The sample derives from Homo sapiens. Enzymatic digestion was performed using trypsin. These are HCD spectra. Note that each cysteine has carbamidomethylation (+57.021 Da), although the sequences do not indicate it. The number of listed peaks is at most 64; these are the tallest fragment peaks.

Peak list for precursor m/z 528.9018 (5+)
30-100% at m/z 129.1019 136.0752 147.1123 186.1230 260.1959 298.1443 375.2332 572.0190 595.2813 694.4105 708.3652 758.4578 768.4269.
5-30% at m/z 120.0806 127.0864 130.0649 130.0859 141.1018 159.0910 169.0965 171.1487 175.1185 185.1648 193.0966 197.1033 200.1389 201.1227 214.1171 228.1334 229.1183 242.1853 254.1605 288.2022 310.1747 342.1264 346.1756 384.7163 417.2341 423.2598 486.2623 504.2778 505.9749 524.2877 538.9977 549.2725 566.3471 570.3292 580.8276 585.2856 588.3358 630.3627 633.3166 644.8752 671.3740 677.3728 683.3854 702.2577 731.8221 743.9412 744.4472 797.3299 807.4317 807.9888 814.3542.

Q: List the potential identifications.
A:
1) GRWQGNDIVVKVLKVRDWSTRK: 99%

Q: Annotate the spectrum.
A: 129.1019 -> y1-H2O, 694.4105 -> y11++, 147.1123 -> y1, 758.4578 -> y12++, 572.0190 -> y14+++, 644.8752 -> y10++, 130.0859 -> y1-NH3, 814.3542 -> b7, 538.9977 -> y13+++, 807.9888 -> y13++, 159.0910 -> W immonium, 505.9749 -> y12+++, 585.2856 -> b5, 677.3728 -> y5, 524.2877 -> y8++, 197.1033 -> b2-NH3, 588.3358 -> y9++, 797.3299 -> b7-NH3